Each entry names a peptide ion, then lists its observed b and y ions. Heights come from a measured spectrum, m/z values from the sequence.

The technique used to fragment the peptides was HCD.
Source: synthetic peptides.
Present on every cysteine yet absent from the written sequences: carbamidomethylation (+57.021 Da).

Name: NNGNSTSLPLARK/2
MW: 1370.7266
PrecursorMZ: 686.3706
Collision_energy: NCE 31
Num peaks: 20
147.113 19 y1
229.093 30 b2
286.115 12 b3
303.214 8 y2
374.251 6 y3
400.158 9 b4
487.190 6 b5
487.335 5 y4
543.817 4 y10^2
572.328 15 y11^2
584.388 100 y5
613.318 6 b12^2
629.349 18 y12^2
697.472 21 y6
784.504 45 y7
885.552 32 y8
972.584 37 y9
1086.627 22 y10
1143.648 25 y11
1225.628 3 b12

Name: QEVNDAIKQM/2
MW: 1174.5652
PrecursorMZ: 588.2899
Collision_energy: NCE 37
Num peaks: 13
150.058 36 y1
258.108 64 b2
278.117 54 y2
357.177 19 b3
406.212 100 y3
519.296 13 y4
586.247 5 b5
590.333 13 y5
657.284 4 b6
705.360 11 y6
819.403 13 y7
898.463 5 b8
918.471 5 y8

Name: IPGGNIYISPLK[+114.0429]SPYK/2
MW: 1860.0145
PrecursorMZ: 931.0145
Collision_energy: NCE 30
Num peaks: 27
147.113 5 y1
211.144 5 b2
268.166 2 b3
310.176 4 y2
325.187 3 b4
407.229 30 y3
439.230 41 b5
494.261 32 y4
552.314 15 b6
715.377 27 b7
736.399 12 y5
825.946 2 y14^2
828.461 12 b8
874.473 88 y15^2
915.493 5 b9
946.536 47 y7
1012.546 5 b10
1033.568 100 y8
1125.630 3 b11
1146.652 38 y9
1309.715 54 y10
1367.768 3 b12
1422.799 7 y11
1454.800 4 b13
1536.842 3 y12
1650.885 9 y14
1747.938 2 y15

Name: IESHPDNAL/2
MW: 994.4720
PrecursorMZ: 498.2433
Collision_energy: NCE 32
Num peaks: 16
132.102 85 y1
203.139 26 y2
243.134 28 b2
317.182 3 y3
340.156 4 b6^2
397.177 27 b7^2
432.209 7 y4
432.696 7 b8^2
467.225 49 b4
529.262 59 y5
666.321 4 y6
679.305 19 b6
753.353 21 y7
793.348 100 b7
864.385 80 b8
882.395 33 y8

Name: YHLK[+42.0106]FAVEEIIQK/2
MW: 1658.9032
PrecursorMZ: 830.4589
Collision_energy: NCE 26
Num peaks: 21
147.113 10 y1
275.171 26 y2
301.130 100 b2
388.255 9 y3
414.214 61 b3
501.340 10 y4
580.293 10 b9^2
584.319 42 b4
630.382 9 y5
636.835 9 b10^2
731.388 28 b5
748.927 60 y12^2
759.425 9 y6
802.425 15 b6
929.530 30 y8
1076.599 48 y9
1159.578 29 b9
1246.704 44 y10
1272.662 15 b10
1359.788 87 y11
1385.746 13 b11

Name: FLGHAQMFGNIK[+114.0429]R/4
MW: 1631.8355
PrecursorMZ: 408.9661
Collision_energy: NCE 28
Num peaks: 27
175.119 34 y1
209.132 1 y2^2
261.160 20 b2
265.674 10 y3^2
322.696 12 y4^2
327.672 6 b6^2
351.206 6 y5^2
393.192 10 b7^2
417.257 100 y2
424.741 9 y6^2
439.228 25 y10^3
455.240 7 b4
490.261 8 y7^2
495.237 5 b9^2
495.930 4 y12^3
530.341 34 y3
589.809 6 y9^2
644.384 58 y4
654.336 24 b6
658.338 7 y10^2
701.405 58 y5
785.376 27 b7
848.474 14 y6
932.445 3 b8
979.514 2 y7
989.466 10 b9
1103.509 3 b10

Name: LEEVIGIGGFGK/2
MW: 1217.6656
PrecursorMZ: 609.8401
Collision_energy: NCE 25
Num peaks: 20
147.113 2 y1
204.134 6 y2
243.134 80 b2
351.203 3 y3
372.177 55 b3
374.721 3 y8^2
408.224 6 y4
465.246 39 y5
471.245 48 b4
488.777 3 y10^2
553.298 3 y11^2
578.330 11 y6
584.329 14 b5
635.351 100 y7
641.350 8 b6
748.435 70 y8
754.435 4 b7
847.504 25 y9
976.546 54 y10
1105.589 7 y11

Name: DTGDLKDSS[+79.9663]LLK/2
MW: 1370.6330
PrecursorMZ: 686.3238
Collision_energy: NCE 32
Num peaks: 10
147.113 100 y1
217.082 28 b2
260.197 32 y2
274.103 10 b3
373.281 9 y3
389.130 55 b4
502.214 14 b5
630.309 18 b6
745.336 26 b7
870.433 13 y7